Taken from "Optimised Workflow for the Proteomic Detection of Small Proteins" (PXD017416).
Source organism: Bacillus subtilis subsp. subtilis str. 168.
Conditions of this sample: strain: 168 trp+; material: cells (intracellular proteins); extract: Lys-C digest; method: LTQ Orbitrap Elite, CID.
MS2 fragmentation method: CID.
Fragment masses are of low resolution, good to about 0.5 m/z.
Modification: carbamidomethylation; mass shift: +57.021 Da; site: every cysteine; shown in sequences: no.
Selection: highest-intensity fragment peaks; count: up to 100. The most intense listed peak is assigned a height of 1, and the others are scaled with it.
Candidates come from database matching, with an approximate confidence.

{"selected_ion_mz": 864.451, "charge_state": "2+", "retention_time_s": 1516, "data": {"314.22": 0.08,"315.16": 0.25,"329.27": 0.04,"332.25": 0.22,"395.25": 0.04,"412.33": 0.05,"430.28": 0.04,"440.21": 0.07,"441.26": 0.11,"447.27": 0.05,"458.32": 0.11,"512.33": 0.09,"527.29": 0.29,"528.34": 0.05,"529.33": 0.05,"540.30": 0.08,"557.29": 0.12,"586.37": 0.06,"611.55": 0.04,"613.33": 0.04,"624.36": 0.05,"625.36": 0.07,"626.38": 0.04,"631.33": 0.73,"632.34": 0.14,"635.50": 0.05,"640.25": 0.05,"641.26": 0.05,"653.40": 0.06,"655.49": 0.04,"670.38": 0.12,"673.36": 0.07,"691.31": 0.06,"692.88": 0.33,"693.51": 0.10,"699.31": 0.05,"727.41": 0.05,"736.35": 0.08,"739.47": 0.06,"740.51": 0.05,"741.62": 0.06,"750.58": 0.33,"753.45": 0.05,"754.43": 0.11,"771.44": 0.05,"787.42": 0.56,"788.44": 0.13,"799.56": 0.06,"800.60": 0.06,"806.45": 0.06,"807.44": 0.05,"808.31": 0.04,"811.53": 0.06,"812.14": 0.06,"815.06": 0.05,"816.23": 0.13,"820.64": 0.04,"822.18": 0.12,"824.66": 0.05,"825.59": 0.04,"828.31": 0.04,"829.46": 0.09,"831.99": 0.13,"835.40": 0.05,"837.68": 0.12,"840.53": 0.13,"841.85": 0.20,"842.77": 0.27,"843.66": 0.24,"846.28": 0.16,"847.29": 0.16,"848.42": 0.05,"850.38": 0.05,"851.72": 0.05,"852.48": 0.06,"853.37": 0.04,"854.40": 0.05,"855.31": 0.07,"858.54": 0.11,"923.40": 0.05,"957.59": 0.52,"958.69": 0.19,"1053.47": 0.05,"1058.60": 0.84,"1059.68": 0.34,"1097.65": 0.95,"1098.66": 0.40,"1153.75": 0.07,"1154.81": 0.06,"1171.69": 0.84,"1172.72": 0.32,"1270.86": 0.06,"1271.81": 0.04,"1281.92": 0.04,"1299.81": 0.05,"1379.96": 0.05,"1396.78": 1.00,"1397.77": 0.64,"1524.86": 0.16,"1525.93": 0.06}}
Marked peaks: no ion series assigned
Rank 1: no confident match
Neutral mass: 1726.887 Da